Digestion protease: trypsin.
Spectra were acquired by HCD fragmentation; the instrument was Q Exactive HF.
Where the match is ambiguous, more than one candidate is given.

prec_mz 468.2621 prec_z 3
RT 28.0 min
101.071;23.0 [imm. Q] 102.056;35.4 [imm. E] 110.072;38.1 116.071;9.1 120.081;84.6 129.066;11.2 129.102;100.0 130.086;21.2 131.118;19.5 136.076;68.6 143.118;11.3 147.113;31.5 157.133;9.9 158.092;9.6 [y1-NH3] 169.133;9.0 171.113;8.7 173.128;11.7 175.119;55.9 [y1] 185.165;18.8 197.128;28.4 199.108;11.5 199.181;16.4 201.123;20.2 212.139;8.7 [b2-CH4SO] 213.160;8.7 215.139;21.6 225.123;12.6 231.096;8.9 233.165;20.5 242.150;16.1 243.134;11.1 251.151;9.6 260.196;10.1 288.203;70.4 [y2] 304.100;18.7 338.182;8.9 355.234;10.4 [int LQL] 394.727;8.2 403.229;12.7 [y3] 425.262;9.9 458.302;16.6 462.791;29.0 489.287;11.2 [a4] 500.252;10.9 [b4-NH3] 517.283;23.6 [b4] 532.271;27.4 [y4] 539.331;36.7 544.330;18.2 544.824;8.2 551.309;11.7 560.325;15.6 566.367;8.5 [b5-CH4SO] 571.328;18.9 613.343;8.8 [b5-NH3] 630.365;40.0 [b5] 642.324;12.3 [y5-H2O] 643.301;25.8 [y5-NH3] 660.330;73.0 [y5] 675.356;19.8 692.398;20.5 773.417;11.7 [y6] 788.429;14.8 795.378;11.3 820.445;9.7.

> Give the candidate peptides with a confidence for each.
KM[+15.9949]LQLLQEDLR (0.99)

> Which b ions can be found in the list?
b4 and b5.

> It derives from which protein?
FERM domain-containing protein (PMEA_00008696, A0AAU9WPV4, Pocillopora meandrina), residues 511 to 521.